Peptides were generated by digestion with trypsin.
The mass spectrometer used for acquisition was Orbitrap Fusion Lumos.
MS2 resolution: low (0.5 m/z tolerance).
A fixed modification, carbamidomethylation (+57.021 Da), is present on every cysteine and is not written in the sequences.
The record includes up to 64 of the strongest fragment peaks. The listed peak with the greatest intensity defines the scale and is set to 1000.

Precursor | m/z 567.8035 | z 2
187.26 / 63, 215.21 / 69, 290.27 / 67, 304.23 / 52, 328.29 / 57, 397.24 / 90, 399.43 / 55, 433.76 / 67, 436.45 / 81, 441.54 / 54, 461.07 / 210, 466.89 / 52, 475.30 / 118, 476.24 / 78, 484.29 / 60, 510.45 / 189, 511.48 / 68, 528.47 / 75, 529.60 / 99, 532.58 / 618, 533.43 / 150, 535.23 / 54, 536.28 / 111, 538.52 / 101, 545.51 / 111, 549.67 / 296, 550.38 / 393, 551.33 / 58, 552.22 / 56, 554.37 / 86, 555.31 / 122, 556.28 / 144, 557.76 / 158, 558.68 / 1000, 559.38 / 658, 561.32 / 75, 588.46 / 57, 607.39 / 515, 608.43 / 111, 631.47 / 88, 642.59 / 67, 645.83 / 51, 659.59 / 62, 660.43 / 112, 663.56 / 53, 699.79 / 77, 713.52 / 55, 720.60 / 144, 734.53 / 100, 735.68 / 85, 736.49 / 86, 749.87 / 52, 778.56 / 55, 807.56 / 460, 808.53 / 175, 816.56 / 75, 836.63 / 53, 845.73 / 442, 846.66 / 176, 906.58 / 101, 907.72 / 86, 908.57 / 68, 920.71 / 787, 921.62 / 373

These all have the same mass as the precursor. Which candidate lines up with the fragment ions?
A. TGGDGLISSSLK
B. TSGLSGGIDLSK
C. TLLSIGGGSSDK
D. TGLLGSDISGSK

Choice C (TLLSIGGGSSDK). Matched b and y ions per candidate: 1 for A, 0 for B, 13 for C and 2 for D.

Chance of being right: 0.99
Fragment assignments: a2 187.26 | b2 215.21 | b3 328.29 | y4 436.45 | y10++ 461.07 | y5-H2O 475.30 | b5-H2O 510.45 | b5 528.47 | y6 550.38 | y6 isotope 551.33 | prec-H2O++ 558.68 | y7 607.39 | y7 isotope 608.43 | b7 642.59 | y8 720.60 | y9 807.56 | y9 isotope 808.53 | y10 920.71 | y10 isotope 921.62